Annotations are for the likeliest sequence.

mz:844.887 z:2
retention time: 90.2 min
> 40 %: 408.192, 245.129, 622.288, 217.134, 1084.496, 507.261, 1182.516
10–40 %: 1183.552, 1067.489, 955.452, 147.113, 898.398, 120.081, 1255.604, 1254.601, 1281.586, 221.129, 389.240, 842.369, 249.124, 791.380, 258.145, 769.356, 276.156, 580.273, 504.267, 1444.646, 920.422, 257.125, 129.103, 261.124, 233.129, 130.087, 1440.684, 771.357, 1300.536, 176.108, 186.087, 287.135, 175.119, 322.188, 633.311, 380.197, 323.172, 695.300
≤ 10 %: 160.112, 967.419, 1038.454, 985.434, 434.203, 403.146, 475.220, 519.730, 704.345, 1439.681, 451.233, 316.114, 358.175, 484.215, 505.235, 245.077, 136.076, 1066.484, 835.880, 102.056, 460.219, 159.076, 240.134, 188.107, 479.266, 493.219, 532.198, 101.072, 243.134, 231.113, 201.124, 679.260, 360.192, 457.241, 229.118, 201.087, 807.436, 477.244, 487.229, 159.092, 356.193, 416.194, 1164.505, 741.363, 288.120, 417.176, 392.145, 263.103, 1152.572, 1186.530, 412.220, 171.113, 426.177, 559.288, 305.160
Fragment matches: 175.119 [y1 +R] | 322.188 [y2 +F] | 451.233 [y3 +E] | 580.273 [y4 +E] | 695.300 [y5 +D] | 842.369 [y6 +F] | 955.452 [y7 +L] | 1084.496 [y8 +E] | 1254.601 [y10 +AV] | 1439.681 [y12 +GQ] | 249.124 [b2 +FT] | 434.203 [b4 +GQ] | 305.160 [y2-NH3] | 1066.484 [y8-H2O] | 231.113 [b2-H2O] | 416.194 [b4-H2O] | 417.176 [b4-NH3] | 487.229 [b5-H2O] | 221.129 [a2] | 257.125 [internal GQA] | 287.135 [internal TGQ] | 356.193 [internal GQAV] | 358.175 [internal TGQA] | 392.145 [internal FDE] | 101.072 [immonium Q] | 102.056 [immonium E] | 120.081 [immonium F] | 1067.489 [y8-H2O M+1] | 1255.604 [y10 M+1] | 1440.684 [y12 M+1]
Putative peptide: FTGQAVELFDEEFR picked at isotope +1
Match probability: 90%
PTMs: none
Formula: C77H110N18O25
Calculated monoisotopic mass: 1686.7890 Da
From protein: Protein FAM83A (FAM83A, Q86UY5)
Residues: 274-287
Taxon: Homo sapiens
Residues the ladder does not order: F1-T2, G3-Q4, A5-V6

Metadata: The material is from Homo sapiens. Conditions of this sample: material: bladder tissue; method: LC-MS/MS, Q Exactive HF. Protein digestion was performed with trypsin. For these spectra the fragmentation method was HCD.